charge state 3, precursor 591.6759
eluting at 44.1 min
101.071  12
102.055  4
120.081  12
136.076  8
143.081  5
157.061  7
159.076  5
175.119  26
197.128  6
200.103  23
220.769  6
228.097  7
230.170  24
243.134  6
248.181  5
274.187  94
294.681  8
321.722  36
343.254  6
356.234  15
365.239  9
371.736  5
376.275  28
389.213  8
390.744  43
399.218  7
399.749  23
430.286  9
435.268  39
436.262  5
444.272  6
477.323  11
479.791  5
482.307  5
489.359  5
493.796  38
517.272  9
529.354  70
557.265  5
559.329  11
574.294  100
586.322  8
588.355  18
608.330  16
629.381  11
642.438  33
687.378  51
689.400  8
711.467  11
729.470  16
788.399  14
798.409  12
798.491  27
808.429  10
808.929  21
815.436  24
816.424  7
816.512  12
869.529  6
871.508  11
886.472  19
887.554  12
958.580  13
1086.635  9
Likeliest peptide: (+229.16)-LSVISSAAQIGQDVR [99%]
Mods: a TMT 6/10/11-plex tag on the N-terminus | Calculated monoisotopic mass: 1771.9995 Da | Precursor error: +3.6 ppm | Matched intensity: 56% | Bond coverage: 13 of 14 | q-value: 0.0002
Peak assignments:
101.071  12 [imm. Q]
102.055  4 [?]
120.081  12 [?]
136.076  8 [?]
143.081  5 [internal AA]
157.061  7 [?]
159.076  5 [internal SA]
175.119  26 [y1]
197.128  6 [?]
200.103  23 [internal AQ]
220.769  6 [?]
228.097  7 [?]
230.170  24 [whole tag]
243.134  6 [?]
248.181  5 [?]
274.187  94 [y2]
294.681  8 [?]
321.722  36 [?]
343.254  6 [b1]
356.234  15 [?]
365.239  9 [?]
371.736  5 [?]
376.275  28 [?]
389.213  8 [y3]
390.744  43 [?]
399.218  7 [y7-H2O(2+)]
399.749  23 [?]
430.286  9 [b2]
435.268  39 [?]
436.262  5 [?]
444.272  6 [?]
477.323  11 [?]
479.791  5 [?]
482.307  5 [?]
489.359  5 [?]
493.796  38 [?]
517.272  9 [y4]
529.354  70 [b3]
557.265  5 [y5-NH3]
559.329  11 [?]
574.294  100 [y5]
586.322  8 [?]
588.355  18 [?]
608.330  16 [?]
629.381  11 [?]
642.438  33 [b4]
687.378  51 [y6]
689.400  8 [?]
711.467  11 [b5-H2O]
729.470  16 [b5]
788.399  14 [?]
798.409  12 [y7-NH3]
798.491  27 [b6-H2O]
808.429  10 [?]
808.929  21 [?]
815.436  24 [y7]
816.424  7 [?]
816.512  12 [?]
869.529  6 [b7-H2O]
871.508  11 [?]
886.472  19 [y8]
887.554  12 [?]
958.580  13 [b8]
1086.635  9 [b9]

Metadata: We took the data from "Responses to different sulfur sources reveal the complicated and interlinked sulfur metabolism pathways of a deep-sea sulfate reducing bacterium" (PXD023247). The sample comes from Oceanidesulfovibrio marinus. The digest was prepared with trypsin. Run on Q Exactive Plus, fragmented with HCD.